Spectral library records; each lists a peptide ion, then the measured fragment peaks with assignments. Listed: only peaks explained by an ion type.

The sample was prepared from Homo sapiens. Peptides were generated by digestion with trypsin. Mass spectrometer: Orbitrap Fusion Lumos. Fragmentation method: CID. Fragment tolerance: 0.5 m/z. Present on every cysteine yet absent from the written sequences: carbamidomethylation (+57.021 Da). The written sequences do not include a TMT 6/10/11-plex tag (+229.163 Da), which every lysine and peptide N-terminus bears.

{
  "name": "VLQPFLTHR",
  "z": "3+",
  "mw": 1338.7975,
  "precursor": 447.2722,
  "msms": [[175.1, 3, "y1"], [263.7, 5, "y4++"], [285.8, 15, "b3++"], [312.1, 6, "y2"], [329.2, 10, "b1"], [334.3, 25, "b4++"], [385.8, 88, "y6++"], [407.8, 11, "b5++"], [413.3, 41, "y3"], [441.5, 32, "parent-H2O+++"], [464.4, 3, "b6++"], [514.8, 3, "b7++"], [526.4, 59, "y4"], [527.3, 8, "y4 13C"], [553.4, 2, "b3-NH3"], [570.4, 100, "b3"], [571.4, 12, "b3 13C"], [574.5, 3, "b8-H2O++"], [583.5, 3, "b8++"], [673.4, 14, "y5"], [674.5, 2, "y5 13C"], [770.5, 35, "y6"], [771.5, 7, "y6 13C"], [797.5, 4, "b5-NH3"], [814.6, 11, "b5"], [815.5, 2, "b5 13C"], [927.6, 1, "b6"]]
}
Est. probability: 0.99

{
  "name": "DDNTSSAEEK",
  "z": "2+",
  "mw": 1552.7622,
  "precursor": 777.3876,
  "msms": [[345.1, 10, "b1"], [376.3, 24, "y1"], [460.2, 52, "b2"], [461.3, 9, "b2 13C"], [505.3, 21, "y2"], [574.4, 8, "b3"], [634.5, 13, "y3"], [658.2, 10, "b4-NH3"], [675.3, 17, "b4"], [762.3, 11, "b5"], [768.6, 100, "parent-H2O++"], [831.4, 8, "b6-H2O"], [849.5, 12, "b6"], [879.5, 24, "y6"], [920.5, 11, "b7"], [980.5, 10, "y7"], [1049.5, 26, "b8"], [1094.6, 60, "y8"], [1178.5, 29, "b9"], [1209.6, 13, "y9"]]
}
Est. probability: 0.99